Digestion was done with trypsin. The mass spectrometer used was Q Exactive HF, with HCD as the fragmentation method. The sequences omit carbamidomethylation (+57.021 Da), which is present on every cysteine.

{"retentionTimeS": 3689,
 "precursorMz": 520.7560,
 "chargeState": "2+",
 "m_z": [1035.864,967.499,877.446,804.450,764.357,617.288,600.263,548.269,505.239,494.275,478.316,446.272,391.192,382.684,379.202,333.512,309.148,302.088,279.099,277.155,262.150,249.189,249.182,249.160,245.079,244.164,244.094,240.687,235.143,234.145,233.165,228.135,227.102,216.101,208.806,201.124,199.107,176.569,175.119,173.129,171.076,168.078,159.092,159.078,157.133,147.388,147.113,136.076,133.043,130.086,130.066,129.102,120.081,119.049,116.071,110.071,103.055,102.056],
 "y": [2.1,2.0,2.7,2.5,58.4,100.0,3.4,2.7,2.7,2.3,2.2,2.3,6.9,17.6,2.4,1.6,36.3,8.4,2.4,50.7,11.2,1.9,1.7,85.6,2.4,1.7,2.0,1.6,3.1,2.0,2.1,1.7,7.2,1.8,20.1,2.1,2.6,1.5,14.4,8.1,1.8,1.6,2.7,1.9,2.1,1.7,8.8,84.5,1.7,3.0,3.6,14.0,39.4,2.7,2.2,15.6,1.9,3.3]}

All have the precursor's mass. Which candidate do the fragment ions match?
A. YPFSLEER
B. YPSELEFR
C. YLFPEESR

Pick C, YLFPEESR.

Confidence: 0.99
Annotated peaks: 175.119 y(1) | 262.150 y(2) | 391.192 y(3) | 617.288 y(5) | 309.148 y(5) 2+ | 764.357 y(6) | 382.684 y(6) 2+ | 877.446 y(7) | 277.155 b(2) | 600.263 y(5)-NH3 | 249.160 a(2) | 199.107 internal PE-CO | 227.102 internal PE | 102.056 imm. E | 120.081 imm. F | 136.076 imm. Y